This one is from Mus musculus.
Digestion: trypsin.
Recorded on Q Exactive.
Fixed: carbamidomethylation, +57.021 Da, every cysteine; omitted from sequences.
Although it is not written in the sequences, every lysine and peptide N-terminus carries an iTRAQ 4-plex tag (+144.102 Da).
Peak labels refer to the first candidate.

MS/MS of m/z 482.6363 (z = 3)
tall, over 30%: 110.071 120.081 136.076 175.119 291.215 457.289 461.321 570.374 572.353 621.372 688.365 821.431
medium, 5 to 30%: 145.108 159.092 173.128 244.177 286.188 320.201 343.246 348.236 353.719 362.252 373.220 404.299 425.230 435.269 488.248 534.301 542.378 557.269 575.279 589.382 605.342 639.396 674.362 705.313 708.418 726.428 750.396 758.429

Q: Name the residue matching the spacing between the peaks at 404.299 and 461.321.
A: The spacing comes out at 57.022. That corresponds to glycine (G), residue mass 57.021.

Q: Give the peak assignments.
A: y1 291.215, y2 404.299, y3 461.321, y4 589.382, b1 244.177, b2 343.246, b3 457.289, b4 570.374, y4-NH3 572.353, b5-H2O 639.396, b6-H2O 726.428, a4 542.378, cleaved tag 145.108

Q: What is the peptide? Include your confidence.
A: {"VVNISSLQGLK": "confident"}